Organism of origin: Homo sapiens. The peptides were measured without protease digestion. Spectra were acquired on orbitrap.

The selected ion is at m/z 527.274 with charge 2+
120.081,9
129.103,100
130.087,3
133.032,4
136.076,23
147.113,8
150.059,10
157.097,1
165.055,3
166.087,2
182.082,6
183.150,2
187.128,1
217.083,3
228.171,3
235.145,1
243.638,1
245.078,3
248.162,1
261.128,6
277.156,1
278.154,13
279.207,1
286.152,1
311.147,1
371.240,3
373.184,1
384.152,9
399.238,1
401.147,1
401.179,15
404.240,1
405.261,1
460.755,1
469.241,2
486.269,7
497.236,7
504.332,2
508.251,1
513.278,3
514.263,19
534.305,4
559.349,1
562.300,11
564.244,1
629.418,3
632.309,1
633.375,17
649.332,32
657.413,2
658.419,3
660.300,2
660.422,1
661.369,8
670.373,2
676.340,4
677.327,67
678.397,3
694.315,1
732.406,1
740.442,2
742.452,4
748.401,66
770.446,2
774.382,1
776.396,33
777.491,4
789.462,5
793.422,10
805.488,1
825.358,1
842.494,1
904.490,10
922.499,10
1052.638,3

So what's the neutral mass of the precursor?
By the relation M = (m/z − 1.00728) × 2, M is 1052.533 Da.

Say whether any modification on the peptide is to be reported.
No, there is none to report.

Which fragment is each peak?
150.059 y_1 +M
278.154 y_2 +K
245.078 b_2 +DE
401.179 b_3 +R
514.263 b_4 +I
677.327 b_5 +Y
776.396 b_6 +V
904.490 b_7 +K
261.128 y_2-NH3
460.755 y_7-H2O^2
384.152 b_3-NH3
497.236 b_4-NH3
660.300 b_5-NH3
217.083 a_2
373.184 a_3
486.269 a_4
649.332 a_5
748.401 a_6
399.238 int. ERI
562.300 int. ERIY
136.076 Y immonium

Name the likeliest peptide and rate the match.
DERIYVKM
Conf.: high, 99%

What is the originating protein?
U6 snRNA-associated Sm-like protein LSm3 (LSM3, P62310), residues 26 to 33.